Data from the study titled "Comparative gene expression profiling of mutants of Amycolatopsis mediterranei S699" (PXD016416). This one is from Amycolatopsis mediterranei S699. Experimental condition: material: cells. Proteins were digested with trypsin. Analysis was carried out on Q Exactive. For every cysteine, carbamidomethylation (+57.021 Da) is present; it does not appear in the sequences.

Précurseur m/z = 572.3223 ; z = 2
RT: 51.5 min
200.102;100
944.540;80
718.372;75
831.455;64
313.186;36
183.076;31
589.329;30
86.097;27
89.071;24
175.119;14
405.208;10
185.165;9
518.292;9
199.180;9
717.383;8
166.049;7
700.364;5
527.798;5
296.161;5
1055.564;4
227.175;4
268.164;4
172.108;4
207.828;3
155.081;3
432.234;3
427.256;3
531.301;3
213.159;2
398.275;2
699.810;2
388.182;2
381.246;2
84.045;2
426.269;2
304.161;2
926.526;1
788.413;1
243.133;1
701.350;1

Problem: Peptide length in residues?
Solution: 10 residues in total.

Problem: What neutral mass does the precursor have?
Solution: Applying (m/z − 1.00728) × 2 yields 1142.630 Da.

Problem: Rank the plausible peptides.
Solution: AQLIEALTER (high, 99%)

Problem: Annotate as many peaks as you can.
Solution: 84.045 imm. E-H2O, 86.097 imm. L/I, 172.108 a2, 175.119 y1, 183.076 b2-NH3, 199.180 internal LI-CO, 200.102 b2, 227.175 internal LI, 243.133 internal IE, 296.161 b3-NH3, 304.161 y2, 313.186 b3, 388.182 y3-NH3, 398.275 a4, 405.208 y3, 426.269 b4, 427.256 internal LIEA, 518.292 y4, 527.798 y9-H2O²⁺, 589.329 y5, 700.364 y6-H2O, 701.350 y6-NH3, 718.372 y6, 831.455 y7, 926.526 y8-H2O, 944.540 y8, 1055.564 y9-NH3